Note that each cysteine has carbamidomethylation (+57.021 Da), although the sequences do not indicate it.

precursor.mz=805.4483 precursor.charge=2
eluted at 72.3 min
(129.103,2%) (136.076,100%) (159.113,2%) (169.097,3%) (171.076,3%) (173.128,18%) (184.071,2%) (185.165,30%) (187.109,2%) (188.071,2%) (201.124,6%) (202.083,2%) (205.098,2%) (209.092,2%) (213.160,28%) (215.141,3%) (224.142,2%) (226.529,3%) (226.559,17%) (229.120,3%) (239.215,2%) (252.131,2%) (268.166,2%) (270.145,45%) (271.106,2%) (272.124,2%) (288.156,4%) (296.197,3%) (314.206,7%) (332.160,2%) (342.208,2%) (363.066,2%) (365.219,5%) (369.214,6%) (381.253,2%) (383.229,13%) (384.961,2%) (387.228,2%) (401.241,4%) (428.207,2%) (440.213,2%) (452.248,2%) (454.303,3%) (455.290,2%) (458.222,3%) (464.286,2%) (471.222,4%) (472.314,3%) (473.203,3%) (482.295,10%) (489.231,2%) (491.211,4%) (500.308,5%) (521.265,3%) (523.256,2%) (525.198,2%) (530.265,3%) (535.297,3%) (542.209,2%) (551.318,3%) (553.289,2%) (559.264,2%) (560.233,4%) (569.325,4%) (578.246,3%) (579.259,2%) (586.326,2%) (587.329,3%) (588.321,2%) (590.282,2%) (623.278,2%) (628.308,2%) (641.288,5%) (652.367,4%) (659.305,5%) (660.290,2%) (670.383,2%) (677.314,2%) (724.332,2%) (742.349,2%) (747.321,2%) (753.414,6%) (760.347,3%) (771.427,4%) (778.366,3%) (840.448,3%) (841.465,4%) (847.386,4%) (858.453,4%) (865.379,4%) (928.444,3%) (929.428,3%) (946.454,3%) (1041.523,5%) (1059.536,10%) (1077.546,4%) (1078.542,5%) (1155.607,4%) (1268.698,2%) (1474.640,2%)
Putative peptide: DIILGQEIAAPSVQR
Assignment confidence: fairly confident, 90%
Lower-ranked matches: none close
Modifications: none; Chemical formula: C70H120N20O23; Precursor mass error: -0.9 ppm; Explained intensity: 5%; Backbone bonds with an ion: 4 of 14; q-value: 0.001; Observed mass: 1608.882 Da
Fragment assignments: 201.12: a2, 229.12: b2, 314.21: a3, 342.21: b3, 455.29: b4, 586.33: y5, 1155.61: y11, 1268.70: y12

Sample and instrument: Sample organism: Fomitopsis pinicola. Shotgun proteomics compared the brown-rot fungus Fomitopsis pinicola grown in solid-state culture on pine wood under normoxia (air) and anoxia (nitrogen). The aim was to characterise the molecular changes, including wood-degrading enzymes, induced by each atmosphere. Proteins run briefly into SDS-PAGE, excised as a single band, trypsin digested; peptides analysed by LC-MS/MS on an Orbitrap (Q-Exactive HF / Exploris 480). Digestion protease: trypsin. Source instrument: Orbitrap Exploris 480.